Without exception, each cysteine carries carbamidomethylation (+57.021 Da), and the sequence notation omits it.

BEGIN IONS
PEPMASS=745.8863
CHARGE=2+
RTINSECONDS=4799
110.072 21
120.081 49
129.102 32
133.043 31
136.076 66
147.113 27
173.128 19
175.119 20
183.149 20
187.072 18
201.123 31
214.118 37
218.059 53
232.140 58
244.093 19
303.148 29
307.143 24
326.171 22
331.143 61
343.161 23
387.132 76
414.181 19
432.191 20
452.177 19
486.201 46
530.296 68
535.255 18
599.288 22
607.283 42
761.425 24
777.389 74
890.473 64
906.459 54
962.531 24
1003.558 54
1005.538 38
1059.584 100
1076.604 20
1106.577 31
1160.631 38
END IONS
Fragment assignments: 133.043 is a1; 136.076 is imm(Y); 175.119 is y1; 218.059 is b2; 303.148 is a3; 326.171 is int(PDI); 331.143 is b3; 414.181 is b4-H2O; 432.191 is b4; 530.296 is y9^2+; 962.531 is y8; 1059.584 is y9; 1160.631 is y10
Match: CGITPPDILYVSR (90%)
Theoretical neutral mass: 1489.7599 Da
Precursor error: -1.2 ppm
Share of listed intensity explained: 36%
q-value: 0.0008
Protein: Uncharacterized protein (GL50803_0017571, A8BU68)
Taxon: Giardia intestinalis
Precursor neutral mass: 1489.758 Da

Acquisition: The sample is from Giardia lamblia ATCC 50803. The proteins were cleaved with trypsin. The mass spectrometer used was Q Exactive Plus, with HCD as the fragmentation method.